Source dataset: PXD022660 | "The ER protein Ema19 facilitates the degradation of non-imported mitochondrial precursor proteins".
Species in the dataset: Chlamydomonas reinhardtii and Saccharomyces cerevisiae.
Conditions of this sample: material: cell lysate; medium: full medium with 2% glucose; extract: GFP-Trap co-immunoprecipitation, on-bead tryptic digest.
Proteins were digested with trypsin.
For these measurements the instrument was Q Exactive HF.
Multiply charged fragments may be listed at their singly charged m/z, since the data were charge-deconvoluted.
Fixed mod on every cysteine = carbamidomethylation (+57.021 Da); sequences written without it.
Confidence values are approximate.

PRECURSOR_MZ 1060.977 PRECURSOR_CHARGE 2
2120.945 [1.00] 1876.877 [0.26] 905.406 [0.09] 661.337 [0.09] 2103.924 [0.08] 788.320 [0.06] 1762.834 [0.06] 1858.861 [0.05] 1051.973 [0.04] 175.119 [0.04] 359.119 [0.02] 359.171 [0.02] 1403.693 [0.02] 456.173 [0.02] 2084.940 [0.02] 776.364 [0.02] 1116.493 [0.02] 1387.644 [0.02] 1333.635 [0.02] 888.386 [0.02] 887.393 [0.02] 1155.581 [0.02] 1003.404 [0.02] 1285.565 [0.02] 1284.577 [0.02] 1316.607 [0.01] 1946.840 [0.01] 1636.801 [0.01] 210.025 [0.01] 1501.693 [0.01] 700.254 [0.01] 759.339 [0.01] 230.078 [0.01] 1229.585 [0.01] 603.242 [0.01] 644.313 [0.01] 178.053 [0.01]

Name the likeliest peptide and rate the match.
{"(ac)-SDNPFNASLLDEDSNRER": 0.99}

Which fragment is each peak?
precursor: 2120.945
y16: 1876.877
y7: 905.406
y5: 661.337
b7: 788.320
y15: 1762.834
y16-H2O: 1858.861
precursor-H2O 2+: 1051.973
y1: 175.119
b3: 359.119
internal-NPF: 359.171
b4: 456.173
y6: 776.364
y9-NH3: 1116.493
y12-NH3: 1387.644
y11: 1333.635
y7-NH3: 888.386
y7-H2O: 887.393
y8-NH3: 1003.404
y11-NH3: 1316.607
b17: 1946.840
y13-NH3: 1501.693
b6-NH3: 700.254
y6-NH3: 759.339
internal-DN: 230.078
y10-NH3: 1229.585
b5: 603.242
y5-NH3: 644.313

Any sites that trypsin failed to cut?
The sequence shows 1: after R16.

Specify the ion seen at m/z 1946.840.
m/z 1946.840 is b17: the first 17 residues (SDNPFNASLLDEDSNRE), charge 1+.

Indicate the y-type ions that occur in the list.
y1, y5, y6, y7, y11, y15 and y16.